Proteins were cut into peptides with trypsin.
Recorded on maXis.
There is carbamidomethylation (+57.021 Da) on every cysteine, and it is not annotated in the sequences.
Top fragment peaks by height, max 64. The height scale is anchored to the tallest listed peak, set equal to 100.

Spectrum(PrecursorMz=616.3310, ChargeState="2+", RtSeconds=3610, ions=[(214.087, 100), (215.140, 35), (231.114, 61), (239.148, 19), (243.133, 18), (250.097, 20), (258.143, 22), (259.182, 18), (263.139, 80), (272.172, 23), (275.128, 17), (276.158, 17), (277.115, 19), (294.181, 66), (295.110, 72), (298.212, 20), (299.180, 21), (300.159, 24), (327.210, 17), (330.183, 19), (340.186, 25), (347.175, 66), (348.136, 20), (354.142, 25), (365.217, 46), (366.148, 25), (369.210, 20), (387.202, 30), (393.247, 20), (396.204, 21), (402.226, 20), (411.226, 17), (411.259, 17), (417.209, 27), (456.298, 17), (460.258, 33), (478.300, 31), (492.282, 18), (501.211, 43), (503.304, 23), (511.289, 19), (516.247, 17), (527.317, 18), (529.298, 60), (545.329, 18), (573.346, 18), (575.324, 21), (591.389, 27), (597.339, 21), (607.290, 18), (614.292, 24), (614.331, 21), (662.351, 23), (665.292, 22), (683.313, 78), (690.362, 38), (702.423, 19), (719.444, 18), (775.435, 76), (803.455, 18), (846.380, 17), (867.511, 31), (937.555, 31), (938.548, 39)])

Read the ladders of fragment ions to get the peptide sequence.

Precursor m/z 616.3310 at 2+ works out to 1230.647 Da neutral mass.

y series | from C-terminus | start H2O + H+ (19.018):
y2 294.181: +275.163 = a gap that could be F + K
y3 365.217: +71.036 = A
y4 478.300: +113.083 = L/I
y5 591.389: +113.089 = L/I
y6 719.444: +128.055 = Q
y8 937.555: +218.111 = a gap that could be A + F
The last y ion falls 294.10 short of MH+, which corresponds to a gap that could be F + M(+15.99), or M + Y

b series, read from the N-terminus, starting from a proton (1.007):
b2 295.110: +294.103 = a gap that could be F + M(+15.99), or M + Y
b3 366.148: +71.038 = A

b 366.148 plus y 719.444 differs from the neutral mass plus two protons by 147.07 = F

What the steps support is [294.103]AFQLLA[275.163]; they leave the rest open. Read L as L or I.

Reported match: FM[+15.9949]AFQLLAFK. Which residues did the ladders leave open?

FM[+15.9949] weighs 294.104, for the gap of 294.103.
FK weighs 275.163, for the gap of 275.163.
Peptide mass: 1230.647 Da (calculated).

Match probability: 0.99
Explained peaks:
b(2)-64: 231.114
y(2): 294.181
b(2): 295.110
b(3)-18: 348.136
y(3): 365.217
b(3): 366.148
y(4): 478.300
y(5): 591.389
b(6)-64: 690.362
y(6)-17: 702.423
y(6): 719.444
y(8): 937.555
Another precursor seems to contribute: HSEFISYPISLWIEK, 3+, precursor 616.99. Ions: b(3) 354.142, b(4) 501.211, b(5) 614.292, y(6) 775.435